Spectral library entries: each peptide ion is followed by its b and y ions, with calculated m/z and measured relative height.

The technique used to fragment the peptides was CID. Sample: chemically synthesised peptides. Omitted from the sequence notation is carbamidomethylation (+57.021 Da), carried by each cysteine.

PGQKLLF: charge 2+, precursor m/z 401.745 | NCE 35
- 155.081=8 [b2]
- 166.086=65 [y1]
- 262.663=6 [b5^2+]
- 279.170=31 [y2]
- 283.140=19 [b3]
- 319.205=60 [b6^2+]
- 353.218=3 [y6^2+]
- 392.254=15 [y3]
- 411.235=19 [b4]
- 520.349=13 [y4]
- 524.319=29 [b5]
- 637.403=100 [b6]
- 648.408=14 [y5]
- 705.429=32 [y6]

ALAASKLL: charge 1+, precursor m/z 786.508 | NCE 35
- 256.166=4 [b3]
- 327.203=5 [b4]
- 373.281=5 [y3]
- 414.235=16 [b5]
- 460.313=5 [y4]
- 531.350=5 [y5]
- 542.330=25 [b6]
- 602.387=6 [y6]
- 655.414=100 [b7]

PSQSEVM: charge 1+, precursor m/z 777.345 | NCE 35
- 313.151=20 [b3]
- 400.183=9 [b4]
- 465.201=9 [y4]
- 529.225=44 [b5]
- 593.260=12 [y5]
- 628.294=100 [b6]

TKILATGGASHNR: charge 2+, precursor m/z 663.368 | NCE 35
- 230.150=17 [b2]
- 289.162=8 [y2]
- 343.234=34 [b3]
- 400.194=3 [y8^2+]
- 407.245=2 [b9^2+]
- 426.221=22 [y3]
- 435.712=1 [y9^2+]
- 450.761=3 [b10^2+]
- 456.318=30 [b4]
- 492.254=15 [y10^2+]
- 513.253=23 [y4]
- 519.291=2 [b11^2+]
- 527.355=39 [b5]
- 548.797=38 [y11^2+]
- 576.312=4 [b12^2+]
- 584.290=19 [y5]
- 612.844=9 [y12^2+]
- 628.403=25 [b6]
- 641.311=47 [y6]
- 685.424=10 [b7]
- 698.333=68 [y7]
- 742.446=6 [b8]
- 799.381=98 [y8]
- 813.483=19 [b9]
- 870.418=89 [y9]
- 900.515=8 [b10]
- 983.502=100 [y10]
- 1037.574=10 [b11]
- 1096.586=41 [y11]
- 1151.617=5 [b12]

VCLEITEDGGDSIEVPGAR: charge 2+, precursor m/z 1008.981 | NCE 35
- 303.178=5 [y3]
- 373.190=1 [b3]
- 400.230=100 [y4]
- 472.246=3 [y9^2+]
- 499.299=20 [y5]
- 500.757=6 [y10^2+]
- 502.233=4 [b4]
- 586.781=1 [y12^2+]
- 615.317=5 [b5]
- 628.341=26 [y6]
- 651.302=2 [y13^2+]
- 701.826=3 [y14^2+]
- 716.365=4 [b6]
- 741.425=6 [y7]
- 758.368=2 [y15^2+]
- 828.457=9 [y8]
- 845.407=8 [b7]
- 879.431=3 [y17^2+]
- 943.484=21 [y9]
- 959.447=4 [y18^2+]
- 960.434=8 [b8]
- 1000.506=30 [y10]
- 1057.527=12 [y11]
- 1074.477=2 [b10]
- 1172.554=12 [y12]
- 1189.504=6 [b11]
- 1276.536=5 [b12]
- 1301.597=7 [y13]
- 1389.620=13 [b13]
- 1402.645=18 [y14]
- 1515.729=5 [y15]
- 1518.663=12 [b14]
- 1617.731=58 [b15]
- 1644.771=2 [y16]
- 1714.784=5 [b16]
- 1757.855=2 [y17]
- 1842.843=3 [b18]